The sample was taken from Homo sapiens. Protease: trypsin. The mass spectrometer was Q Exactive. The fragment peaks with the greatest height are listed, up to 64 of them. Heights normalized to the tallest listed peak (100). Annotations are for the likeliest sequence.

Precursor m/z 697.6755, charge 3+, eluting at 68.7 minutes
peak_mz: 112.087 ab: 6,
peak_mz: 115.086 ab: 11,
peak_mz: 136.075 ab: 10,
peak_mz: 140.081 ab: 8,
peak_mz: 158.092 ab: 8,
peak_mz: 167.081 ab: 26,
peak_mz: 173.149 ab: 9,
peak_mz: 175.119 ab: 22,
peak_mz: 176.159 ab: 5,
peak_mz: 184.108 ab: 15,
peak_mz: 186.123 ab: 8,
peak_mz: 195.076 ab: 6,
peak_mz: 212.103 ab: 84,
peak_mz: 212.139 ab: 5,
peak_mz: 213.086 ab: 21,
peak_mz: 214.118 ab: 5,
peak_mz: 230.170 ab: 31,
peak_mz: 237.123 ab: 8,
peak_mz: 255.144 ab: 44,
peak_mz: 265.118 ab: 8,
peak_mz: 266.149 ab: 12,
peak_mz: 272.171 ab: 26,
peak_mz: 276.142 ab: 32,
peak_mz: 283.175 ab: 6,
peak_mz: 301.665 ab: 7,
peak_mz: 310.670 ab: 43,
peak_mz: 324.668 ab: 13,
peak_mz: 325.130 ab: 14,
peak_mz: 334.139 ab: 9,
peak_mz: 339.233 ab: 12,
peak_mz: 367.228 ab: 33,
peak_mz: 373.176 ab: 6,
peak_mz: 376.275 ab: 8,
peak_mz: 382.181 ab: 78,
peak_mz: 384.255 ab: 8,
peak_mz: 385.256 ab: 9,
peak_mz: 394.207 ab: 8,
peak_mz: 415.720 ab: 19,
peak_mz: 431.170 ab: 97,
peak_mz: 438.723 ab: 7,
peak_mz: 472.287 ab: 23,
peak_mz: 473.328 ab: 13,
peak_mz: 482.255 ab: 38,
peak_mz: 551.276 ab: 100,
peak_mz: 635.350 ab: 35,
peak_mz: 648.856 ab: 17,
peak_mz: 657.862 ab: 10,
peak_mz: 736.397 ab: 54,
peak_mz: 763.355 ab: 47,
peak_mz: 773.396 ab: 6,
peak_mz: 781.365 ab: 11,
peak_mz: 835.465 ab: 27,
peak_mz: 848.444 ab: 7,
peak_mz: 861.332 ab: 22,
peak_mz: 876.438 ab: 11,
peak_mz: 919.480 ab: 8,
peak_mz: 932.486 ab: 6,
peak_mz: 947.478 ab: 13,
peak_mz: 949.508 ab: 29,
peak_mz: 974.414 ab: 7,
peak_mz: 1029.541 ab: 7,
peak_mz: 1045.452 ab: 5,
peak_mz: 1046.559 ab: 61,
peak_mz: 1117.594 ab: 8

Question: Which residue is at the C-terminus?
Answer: That is arginine (R).

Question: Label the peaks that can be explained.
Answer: y1 = 175.119, y2 = 272.171, y3 = 385.256, y4 = 472.287, y5 = 635.350, y6 = 736.397, y7 = 835.465, y8 = 949.508, y9 = 1046.559, y10 = 1117.594, b1 = 367.228, b2 = 482.255, b3^2 = 325.130, b5 = 861.332, b5^2 = 431.170, b6 = 974.414, b7 = 1045.452, y1-NH3 = 158.092, y2-NH3 = 255.144, y8-NH3 = 932.486, y9-NH3 = 1029.541, b3-H3PO4 = 551.276, b3-H3PO4^2 = 276.142, b4-H3PO4^2 = 324.668, b5-H3PO4 = 763.355, b5-H3PO4^2 = 382.181, b6-H3PO4 = 876.438, b6-H3PO4^2 = 438.723, b7-H3PO4 = 947.478, a1 = 339.233, int PN-CO = 184.108, int NV-CO = 186.123, int PN = 212.103, int PD = 213.086, int NV = 214.118, int TY-CO = 237.123, int TY = 265.118, immonium R-NH3 = 112.087, immonium Y = 136.075, intact tag = 230.170

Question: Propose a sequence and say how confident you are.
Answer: [TMT6plex]-HDS[Phospho]PDLAPNVTYSLPR
Match confidence: 0.99

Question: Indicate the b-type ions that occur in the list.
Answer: b1, b2, b3, b5, b6 and b7.

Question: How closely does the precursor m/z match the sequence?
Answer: Against the calculated m/z of 697.6752, the error is +0.5 ppm.

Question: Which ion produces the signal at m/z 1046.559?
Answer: The ion y9 accounts for m/z 1046.559: the last 9 residues (PNVTYSLPR), charge 1+.

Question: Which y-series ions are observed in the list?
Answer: y1, y2, y3, y4, y5, y6, y7, y8, y9 and y10.